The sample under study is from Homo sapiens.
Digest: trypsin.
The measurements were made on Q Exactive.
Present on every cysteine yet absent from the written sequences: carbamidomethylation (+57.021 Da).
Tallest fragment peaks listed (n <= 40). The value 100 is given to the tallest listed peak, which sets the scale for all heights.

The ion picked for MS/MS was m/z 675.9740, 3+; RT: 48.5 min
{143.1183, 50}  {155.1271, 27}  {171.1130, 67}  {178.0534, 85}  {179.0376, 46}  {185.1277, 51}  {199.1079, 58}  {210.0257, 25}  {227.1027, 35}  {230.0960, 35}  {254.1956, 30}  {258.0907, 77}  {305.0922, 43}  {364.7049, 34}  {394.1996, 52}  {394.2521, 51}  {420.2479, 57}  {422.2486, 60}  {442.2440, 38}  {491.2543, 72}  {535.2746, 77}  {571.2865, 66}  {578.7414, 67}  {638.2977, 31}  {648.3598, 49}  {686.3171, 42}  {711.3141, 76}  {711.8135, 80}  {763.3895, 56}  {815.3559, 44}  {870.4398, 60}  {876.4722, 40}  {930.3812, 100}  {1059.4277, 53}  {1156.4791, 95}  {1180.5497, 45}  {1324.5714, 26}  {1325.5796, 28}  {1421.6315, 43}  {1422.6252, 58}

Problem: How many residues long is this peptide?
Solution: 18 residues long.

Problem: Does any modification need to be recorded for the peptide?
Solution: Yes, the peptide bears a heavy SILAC label on K6 and a heavy SILAC label on R18.

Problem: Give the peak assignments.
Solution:
mz,ion
185.1277,y1 +R[Label:13C(6)15N(4)]
442.2440,y3 +AW
571.2865,y4 +E
686.3171,y5 +D
815.3559,y6 +E
930.3812,y7 +D
1059.4277,y8 +E
1156.4791,y9 +P
578.7414,y9(2+)
1324.5714,y11 +PA
1421.6315,y12 +P
711.3141,y12(2+)
870.4398,b9
394.1996,int. PCK[Label:13C(6)15N(2)]
491.2543,int. PPCK[Label:13C(6)15N(2)]
711.8135,y12(2+) isotope
1325.5796,y11 isotope
1422.6252,y12 isotope

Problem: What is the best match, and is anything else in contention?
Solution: GGPPCK[Label:13C(6)15N(2)]PPAPEDEDEAWR[Label:13C(6)15N(4)] (prob. 0.99)

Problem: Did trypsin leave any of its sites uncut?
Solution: It has none.

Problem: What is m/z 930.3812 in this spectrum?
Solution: You are looking at y7 at m/z 930.3812, which corresponds to the last 7 residues (DEDEAWR), charge 1+.

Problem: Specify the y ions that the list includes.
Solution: y1, y3, y4, y5, y6, y7, y8, y9, y11 and y12.